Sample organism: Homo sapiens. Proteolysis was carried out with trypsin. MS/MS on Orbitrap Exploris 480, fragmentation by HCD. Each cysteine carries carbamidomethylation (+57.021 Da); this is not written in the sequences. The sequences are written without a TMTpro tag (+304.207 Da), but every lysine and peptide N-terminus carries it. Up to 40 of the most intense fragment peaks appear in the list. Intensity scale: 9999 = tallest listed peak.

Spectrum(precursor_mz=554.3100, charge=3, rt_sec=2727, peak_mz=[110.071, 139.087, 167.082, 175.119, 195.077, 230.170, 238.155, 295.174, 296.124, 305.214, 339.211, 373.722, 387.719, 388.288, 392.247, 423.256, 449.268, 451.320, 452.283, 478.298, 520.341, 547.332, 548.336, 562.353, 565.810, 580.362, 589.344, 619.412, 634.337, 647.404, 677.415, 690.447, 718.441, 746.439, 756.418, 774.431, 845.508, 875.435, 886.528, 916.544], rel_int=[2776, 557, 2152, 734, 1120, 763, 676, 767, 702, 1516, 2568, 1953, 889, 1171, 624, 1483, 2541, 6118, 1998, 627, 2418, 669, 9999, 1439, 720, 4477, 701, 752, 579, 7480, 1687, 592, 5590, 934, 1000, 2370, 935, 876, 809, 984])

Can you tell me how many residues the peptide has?
A total of 10 residues.

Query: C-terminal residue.
Lysine (K)

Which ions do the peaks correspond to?
451.320 [y(1) +K]; 580.362 [y(2) +E]; 677.415 [y(3) +P]; 339.211 [y(3)++]; 392.247 [b(1) +S]; 449.268 [b(2) +G]; 548.336 [b(3) +V]; 647.404 [b(4) +V]; 718.441 [b(5) +A]; 562.353 [y(2)-H2O]; 746.439 [y(4)-H3PO4]; 373.722 [y(4)-H3PO4++]; 845.508 [y(5)-H3PO4]; 423.256 [y(5)-H3PO4++]; 916.544 [y(6)-H3PO4]; 886.528 [b(7)-H3PO4]; 520.341 [a(3)]; 619.412 [a(4)]; 690.447 [a(5)]; 305.214 [whole tag]

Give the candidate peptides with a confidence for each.
SGVVAVS[Phospho]PEK
Assignment confidence: 0.99
Close rivals: none

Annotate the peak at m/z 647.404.
Ion: b(4). m/z: 647.404. Corresponds to the first 4 residues (SGVV), charge 1+.

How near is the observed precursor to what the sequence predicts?
Computed m/z 554.3104, giving -0.7 ppm error.

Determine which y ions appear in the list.
y1, y2 and y3.